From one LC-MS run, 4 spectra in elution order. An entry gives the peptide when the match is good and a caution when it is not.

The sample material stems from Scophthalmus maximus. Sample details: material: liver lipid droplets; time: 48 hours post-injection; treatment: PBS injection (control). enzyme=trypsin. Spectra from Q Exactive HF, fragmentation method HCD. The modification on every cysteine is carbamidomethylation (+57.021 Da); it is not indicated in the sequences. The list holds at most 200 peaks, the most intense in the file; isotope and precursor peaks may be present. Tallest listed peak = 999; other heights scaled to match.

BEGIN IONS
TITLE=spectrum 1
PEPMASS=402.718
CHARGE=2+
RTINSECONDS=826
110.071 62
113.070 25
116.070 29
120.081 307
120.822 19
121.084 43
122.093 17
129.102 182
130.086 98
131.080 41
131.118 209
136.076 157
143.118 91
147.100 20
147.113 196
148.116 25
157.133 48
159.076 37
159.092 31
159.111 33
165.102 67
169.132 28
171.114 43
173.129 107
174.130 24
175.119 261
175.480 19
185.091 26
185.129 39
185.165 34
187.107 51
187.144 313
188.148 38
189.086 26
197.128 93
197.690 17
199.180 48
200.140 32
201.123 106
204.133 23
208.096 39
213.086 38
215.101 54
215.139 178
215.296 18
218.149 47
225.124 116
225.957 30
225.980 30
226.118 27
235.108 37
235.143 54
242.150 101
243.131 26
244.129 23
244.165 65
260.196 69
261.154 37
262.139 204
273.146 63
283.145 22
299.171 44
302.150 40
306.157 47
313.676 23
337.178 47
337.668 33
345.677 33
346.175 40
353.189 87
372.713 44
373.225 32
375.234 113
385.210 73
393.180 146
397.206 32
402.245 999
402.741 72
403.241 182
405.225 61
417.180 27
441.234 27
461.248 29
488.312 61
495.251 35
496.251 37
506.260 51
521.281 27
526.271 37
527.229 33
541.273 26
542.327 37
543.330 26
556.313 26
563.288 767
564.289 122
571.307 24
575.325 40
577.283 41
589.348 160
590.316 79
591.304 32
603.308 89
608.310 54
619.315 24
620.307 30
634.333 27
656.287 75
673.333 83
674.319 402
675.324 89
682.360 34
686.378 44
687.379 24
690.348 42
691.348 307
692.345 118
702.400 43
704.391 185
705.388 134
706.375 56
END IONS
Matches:
- IQGLMDK: uncertain, 45%
- LQGIMDK: uncertain, 45%
Peaks accounted for, assuming the first: y1 (147.11), y2 (262.14), y3 (393.18), y4 (506.26), y5 (563.29), y6 (691.35), y6²⁺ (346.18), b2 (242.15), b3 (299.17), y1-H2O (129.10), y1-NH3 (130.09), y2-H2O (244.13), y6-H2O (673.33), y6-NH3 (674.32), b2-NH3 (225.12), b5-NH3 (526.27), internal GLM (302.15), internal GLMD (417.18), y1 M+1 (148.12), y5 M+1 (564.29), y6-NH3 M+1 (675.32), y6 M+1 (692.35)

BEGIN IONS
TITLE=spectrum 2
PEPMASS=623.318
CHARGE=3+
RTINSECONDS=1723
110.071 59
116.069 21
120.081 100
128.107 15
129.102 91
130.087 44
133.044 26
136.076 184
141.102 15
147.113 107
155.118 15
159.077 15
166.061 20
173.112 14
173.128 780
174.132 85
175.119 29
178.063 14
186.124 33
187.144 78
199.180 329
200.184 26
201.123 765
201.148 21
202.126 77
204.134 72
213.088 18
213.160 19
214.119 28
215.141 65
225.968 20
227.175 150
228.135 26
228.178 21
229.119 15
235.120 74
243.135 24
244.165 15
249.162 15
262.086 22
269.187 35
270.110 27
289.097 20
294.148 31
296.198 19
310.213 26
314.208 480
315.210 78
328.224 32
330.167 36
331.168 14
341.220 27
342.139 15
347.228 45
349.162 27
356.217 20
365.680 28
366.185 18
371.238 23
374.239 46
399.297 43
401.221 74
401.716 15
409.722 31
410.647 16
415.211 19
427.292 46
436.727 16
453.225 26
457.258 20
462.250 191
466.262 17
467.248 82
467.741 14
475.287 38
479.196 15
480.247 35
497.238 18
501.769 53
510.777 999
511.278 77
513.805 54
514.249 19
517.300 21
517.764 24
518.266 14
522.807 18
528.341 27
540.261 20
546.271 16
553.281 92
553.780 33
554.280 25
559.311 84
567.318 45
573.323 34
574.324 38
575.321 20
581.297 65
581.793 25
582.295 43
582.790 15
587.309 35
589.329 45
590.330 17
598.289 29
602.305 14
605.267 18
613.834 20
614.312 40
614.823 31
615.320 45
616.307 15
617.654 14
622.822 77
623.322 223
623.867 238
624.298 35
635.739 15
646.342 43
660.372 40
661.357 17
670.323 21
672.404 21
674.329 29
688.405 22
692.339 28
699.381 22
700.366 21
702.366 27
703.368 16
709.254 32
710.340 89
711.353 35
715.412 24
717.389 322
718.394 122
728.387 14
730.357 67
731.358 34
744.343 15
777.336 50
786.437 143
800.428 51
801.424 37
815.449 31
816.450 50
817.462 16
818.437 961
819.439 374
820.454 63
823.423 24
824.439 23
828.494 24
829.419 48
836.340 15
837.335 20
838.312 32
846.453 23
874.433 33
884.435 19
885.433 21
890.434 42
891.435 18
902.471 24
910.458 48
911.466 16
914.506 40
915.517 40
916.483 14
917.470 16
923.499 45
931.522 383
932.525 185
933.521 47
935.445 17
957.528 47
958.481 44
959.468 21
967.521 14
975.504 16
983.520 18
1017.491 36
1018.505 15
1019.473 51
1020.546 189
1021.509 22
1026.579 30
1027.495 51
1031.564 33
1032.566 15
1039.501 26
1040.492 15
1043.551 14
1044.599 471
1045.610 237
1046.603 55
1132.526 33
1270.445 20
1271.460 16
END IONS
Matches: no peptide assigned
Seems to contain ions of: TVLITGANTGIGK (2+), giving y1 (147.11), b2 (201.12), y2 (204.13), b3 (314.21), y4 (374.24), b4 (427.29), y5 (475.29), b5 (528.34), y6 (589.33), y7 (660.37), y8 (717.39), y9 (818.44), y10 (931.52), y11 (1044.60)

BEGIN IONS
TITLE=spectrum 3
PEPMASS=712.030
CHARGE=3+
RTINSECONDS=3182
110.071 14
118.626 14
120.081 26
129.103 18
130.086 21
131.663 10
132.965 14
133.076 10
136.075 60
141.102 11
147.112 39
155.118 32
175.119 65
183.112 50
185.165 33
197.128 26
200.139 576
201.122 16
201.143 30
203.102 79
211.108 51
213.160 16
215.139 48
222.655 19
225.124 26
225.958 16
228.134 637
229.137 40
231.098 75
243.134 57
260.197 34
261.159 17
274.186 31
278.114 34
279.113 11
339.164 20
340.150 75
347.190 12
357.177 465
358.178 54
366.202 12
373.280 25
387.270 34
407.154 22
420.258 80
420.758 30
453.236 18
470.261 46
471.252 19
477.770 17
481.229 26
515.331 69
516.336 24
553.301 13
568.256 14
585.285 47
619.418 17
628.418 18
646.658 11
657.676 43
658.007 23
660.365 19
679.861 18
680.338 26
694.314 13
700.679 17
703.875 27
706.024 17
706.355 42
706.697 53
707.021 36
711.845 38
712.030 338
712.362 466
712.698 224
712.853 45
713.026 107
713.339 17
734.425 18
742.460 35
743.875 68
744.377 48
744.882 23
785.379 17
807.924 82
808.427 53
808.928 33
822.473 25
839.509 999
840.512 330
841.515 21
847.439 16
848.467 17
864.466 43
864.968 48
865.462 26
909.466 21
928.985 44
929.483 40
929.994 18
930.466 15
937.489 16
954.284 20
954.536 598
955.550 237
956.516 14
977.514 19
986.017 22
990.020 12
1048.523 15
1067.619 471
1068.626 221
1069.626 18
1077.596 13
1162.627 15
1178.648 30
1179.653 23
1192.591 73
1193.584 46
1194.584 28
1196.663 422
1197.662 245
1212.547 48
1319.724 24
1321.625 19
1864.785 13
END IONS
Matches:
- YNELKEELAQVEEDLRR: favoured, 80%
- something unlisted: outside chance, 20%
Peaks accounted for: y1 (175.12), y3²⁺ (222.66), y12²⁺ (743.88), y13²⁺ (807.92), y14²⁺ (864.47), y15²⁺ (928.99), y16²⁺ (986.02), y16³⁺ (657.68), b2 (278.11), b3 (407.15), p-H2O³⁺ (706.02), p-NH3³⁺ (706.36), p³⁺ (712.03), Imm-Y (136.08), y16³⁺ M+1 (658.01), p³⁺ M+1 (712.36), p³⁺ M+2 (712.70), p³⁺ M+3 (713.03), y12²⁺ M+1 (744.38), y12²⁺ M+2 (744.88), y13²⁺ M+1 (808.43), y13²⁺ M+2 (808.93), y14²⁺ M+1 (864.97), y14²⁺ M+2 (865.46), y15²⁺ M+1 (929.48)

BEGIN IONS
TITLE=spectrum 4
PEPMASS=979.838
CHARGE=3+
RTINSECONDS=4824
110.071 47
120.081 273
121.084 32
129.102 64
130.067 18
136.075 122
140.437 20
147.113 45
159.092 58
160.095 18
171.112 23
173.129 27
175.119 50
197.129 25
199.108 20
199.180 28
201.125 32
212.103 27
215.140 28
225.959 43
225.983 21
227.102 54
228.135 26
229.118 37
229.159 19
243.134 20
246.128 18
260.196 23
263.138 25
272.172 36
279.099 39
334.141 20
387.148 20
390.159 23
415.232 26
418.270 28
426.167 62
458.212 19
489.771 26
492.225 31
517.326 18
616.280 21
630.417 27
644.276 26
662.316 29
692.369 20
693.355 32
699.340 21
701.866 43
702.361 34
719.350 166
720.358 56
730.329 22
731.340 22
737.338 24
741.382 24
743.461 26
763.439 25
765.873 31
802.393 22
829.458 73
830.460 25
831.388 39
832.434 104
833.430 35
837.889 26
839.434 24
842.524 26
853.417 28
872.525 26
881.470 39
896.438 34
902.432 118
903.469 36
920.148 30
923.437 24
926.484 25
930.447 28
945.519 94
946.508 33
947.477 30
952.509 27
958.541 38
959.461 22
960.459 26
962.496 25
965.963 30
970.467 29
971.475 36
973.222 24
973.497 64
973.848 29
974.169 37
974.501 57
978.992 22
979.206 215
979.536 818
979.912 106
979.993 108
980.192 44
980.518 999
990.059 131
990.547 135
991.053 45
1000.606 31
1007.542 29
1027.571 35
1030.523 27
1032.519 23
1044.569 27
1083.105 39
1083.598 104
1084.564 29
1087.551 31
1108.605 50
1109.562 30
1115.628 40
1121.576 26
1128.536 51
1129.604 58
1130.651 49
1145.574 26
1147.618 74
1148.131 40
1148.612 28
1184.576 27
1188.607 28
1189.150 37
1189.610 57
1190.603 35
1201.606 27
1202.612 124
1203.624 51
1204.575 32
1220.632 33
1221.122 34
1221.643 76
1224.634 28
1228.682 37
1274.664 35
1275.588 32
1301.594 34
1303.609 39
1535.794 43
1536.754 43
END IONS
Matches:
- YDFAFEWPRPLLPNM[Oxidation]VLIGGINCAK: probable, 90%
Peaks accounted for: y1 (147.11), y4 (492.23), y6 (662.32), y7 (719.35), y8 (832.43), y9 (945.52), y10 (1044.57), y13²⁺ (701.87), y18²⁺ (990.06), y19²⁺ (1083.11), y20²⁺ (1147.62), b2 (279.10), b3 (426.17), b5 (644.28), b12 (1535.79), y1-H2O (129.10), y2-NH3 (201.13), y10-NH3 (1027.57), y13-NH3²⁺ (693.36), a5 (616.28), p-H2O³⁺ (973.85), p-NH3³⁺ (974.17), internal IGG (228.14), internal DFA (334.14), Imm-F (120.08), Imm-Y (136.08), Imm-W (159.09), Imm-F M+1 (121.08), Imm-W M+1 (160.10), y7 M+1 (720.36), y8 M+1 (833.43), p-NH3³⁺ M+1 (974.50)